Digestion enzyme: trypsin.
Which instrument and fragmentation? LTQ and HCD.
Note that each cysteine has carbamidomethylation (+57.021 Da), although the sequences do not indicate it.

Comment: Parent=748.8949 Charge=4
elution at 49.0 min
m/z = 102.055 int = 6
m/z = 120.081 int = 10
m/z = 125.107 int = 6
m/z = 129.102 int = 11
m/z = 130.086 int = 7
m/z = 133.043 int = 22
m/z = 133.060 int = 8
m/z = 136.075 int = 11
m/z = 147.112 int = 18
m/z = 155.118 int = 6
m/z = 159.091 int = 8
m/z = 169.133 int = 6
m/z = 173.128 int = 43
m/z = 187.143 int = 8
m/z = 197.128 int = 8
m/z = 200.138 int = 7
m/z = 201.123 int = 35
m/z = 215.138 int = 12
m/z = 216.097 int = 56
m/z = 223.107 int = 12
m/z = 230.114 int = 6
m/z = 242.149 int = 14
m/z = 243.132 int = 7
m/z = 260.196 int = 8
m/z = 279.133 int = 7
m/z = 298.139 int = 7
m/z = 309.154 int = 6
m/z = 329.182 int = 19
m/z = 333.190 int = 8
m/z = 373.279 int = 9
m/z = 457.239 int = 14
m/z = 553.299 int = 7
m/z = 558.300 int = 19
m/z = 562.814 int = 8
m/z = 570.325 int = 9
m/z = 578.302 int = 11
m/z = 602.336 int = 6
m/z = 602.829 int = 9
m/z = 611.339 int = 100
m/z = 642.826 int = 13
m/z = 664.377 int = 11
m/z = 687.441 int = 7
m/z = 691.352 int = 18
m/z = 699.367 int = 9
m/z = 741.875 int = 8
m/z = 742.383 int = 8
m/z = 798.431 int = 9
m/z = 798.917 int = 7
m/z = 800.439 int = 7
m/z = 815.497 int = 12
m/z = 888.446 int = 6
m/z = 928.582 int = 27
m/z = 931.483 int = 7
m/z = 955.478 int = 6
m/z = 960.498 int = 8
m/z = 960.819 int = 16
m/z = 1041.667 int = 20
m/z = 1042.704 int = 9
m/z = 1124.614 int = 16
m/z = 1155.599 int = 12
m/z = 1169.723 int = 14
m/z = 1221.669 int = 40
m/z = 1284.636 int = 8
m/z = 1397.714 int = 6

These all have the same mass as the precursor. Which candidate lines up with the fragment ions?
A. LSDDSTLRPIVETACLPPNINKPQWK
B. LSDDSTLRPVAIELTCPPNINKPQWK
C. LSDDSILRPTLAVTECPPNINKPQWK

Candidate B. Compare the matched b and y ions: 12 for A, 18 for B and 12 for C.

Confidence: 98%
Peaks accounted for:
* 102.055 = immonium E
* 129.102 = y1-H2O
* 130.086 = y1-NH3
* 133.043 = immonium C(cam)
* 147.112 = y1
* 159.091 = immonium W
* 169.133 = int. PV-CO
* 173.128 = a2
* 187.143 = int. TL-CO
* 197.128 = int. PV
* 201.123 = b2
* 215.138 = int. TL
* 243.132 = int. IE
* 298.139 = b3-H2O
* 309.154 = int. PPN
* 333.190 = y2
* 558.300 = y4
* 562.814 = y9^2+
* 578.302 = b11^2+
* 602.829 = y10-NH3^2+
* 611.339 = y10^2+
* 664.377 = int. PPNINK
* 691.352 = y11^2+
* 699.367 = b13^2+
* 741.875 = y12^2+
* 742.383 = y12^2+ M+1
* 800.439 = y6
* 888.446 = b8
* 931.483 = y24^3+
* 960.498 = y25^3+
* 1124.614 = y9
* 1155.599 = b11
* 1221.669 = y10
* 1397.714 = b13